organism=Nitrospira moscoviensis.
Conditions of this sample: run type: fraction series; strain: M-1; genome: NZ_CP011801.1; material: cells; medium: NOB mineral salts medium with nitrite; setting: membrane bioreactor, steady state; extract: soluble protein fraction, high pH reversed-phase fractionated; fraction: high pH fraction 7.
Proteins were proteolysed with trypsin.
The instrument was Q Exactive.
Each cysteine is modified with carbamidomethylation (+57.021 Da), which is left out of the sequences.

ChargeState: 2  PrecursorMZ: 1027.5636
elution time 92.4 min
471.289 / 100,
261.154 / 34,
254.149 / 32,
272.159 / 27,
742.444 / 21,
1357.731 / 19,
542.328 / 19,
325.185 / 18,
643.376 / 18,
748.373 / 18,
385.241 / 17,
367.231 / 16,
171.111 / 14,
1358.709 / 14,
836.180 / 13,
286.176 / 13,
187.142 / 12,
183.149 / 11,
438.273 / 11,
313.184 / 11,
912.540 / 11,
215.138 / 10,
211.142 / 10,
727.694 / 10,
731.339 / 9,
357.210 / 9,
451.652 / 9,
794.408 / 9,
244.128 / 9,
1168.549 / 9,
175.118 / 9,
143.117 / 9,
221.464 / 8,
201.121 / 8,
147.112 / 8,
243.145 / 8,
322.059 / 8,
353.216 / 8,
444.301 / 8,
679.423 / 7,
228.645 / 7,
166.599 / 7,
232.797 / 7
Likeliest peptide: AVTLAQLGCIDGIVTAPINK, probability 99%
Modified residues: only the fixed ones; Monoisotopic mass: 2053.1242 Da; Precursor mass error: -5.6 ppm; Matched intensity: 76%; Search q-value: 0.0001; Protein's organism: Nitrospira moscoviensis; Observed mass: 2053.113 Da; Order taken from the database: A1-V2, A5-L7, G8-D11, G12-I13, P17-I18
Marked peaks: 143.117 a2, 147.112 y1, 171.111 b2, 183.149 internal PI-CO, 187.142 internal TL-CO, 201.121 internal VT, 211.142 internal PI, 215.138 internal TL, 243.145 y2-H2O, 244.128 y2-NH3, 254.149 b3-H2O, 261.154 y2, 272.159 b3, 286.176 internal TLA, 313.184 internal LAQ, 325.185 internal PIN, 357.210 y3-NH3, 367.231 b4-H2O, 385.241 b4, 438.273 b5-H2O, 471.289 y4, 542.328 y5, 643.376 y6, 679.423 b7-H2O, 742.444 y7, 912.540 y9, 1357.731 y13